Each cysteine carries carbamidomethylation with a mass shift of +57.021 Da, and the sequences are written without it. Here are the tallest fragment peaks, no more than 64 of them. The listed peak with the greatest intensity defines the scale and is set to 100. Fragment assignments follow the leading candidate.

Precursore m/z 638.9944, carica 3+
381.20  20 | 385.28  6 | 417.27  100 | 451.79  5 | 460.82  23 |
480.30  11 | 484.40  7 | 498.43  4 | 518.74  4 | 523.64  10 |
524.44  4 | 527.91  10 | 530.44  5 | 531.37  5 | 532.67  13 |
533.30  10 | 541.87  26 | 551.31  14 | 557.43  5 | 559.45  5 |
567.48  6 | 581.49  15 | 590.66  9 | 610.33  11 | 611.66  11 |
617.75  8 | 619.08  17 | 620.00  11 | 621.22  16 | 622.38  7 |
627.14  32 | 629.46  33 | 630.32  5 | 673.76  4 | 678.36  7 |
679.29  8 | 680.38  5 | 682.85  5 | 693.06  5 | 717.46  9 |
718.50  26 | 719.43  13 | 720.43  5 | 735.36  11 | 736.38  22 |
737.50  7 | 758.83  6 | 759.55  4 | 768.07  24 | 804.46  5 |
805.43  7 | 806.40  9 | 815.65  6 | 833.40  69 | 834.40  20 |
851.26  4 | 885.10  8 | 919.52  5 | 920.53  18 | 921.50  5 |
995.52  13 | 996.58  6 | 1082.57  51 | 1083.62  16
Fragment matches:
y3 381.20
y4 480.30
y5 551.31
y6 679.29
y7 736.38
y8 833.40
y9 920.53
y9²⁺ 460.82
y13²⁺ 693.06
b5 531.37
b6 678.36
b7 735.36
b9 995.52
b9²⁺ 498.43
b10 1082.57
b10²⁺ 541.87
b13²⁺ 682.85
b14²⁺ 718.50
b15²⁺ 768.07
b7-H2O 717.46
b11-H2O²⁺ 581.49
a8 804.46
b11²⁺ or y11²⁺ 590.66
b12²⁺ or y12²⁺ 619.08
y7 13C 737.50
y8 13C 834.40
y9 13C 921.50
b9 13C 996.58
Interpretation: KSITTFGPYSPGQAVSM[Oxidation]K
ID confidence: near certain
Precursor mass error: +3.0 ppm; Explained intensity: 52%; Backbone bonds with an ion: 10 of 17; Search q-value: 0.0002; Species: Mycobacterium tuberculosis; Neutral mass: 1913.961 Da; Residues the ladder does not order: K1-T5, P8-Y9, S16-K18

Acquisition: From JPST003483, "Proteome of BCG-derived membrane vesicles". Source organism: Mycobacterium tuberculosis variant bovis BCG. Conditions of this sample: strain: BCG; material: membrane vesicles; extract: SDS-PAGE in-gel tryptic digest. Digestion protease: trypsin. Spectrometer: LTQ Orbitrap Velos Pro. Fragment tolerance: 0.5 m/z.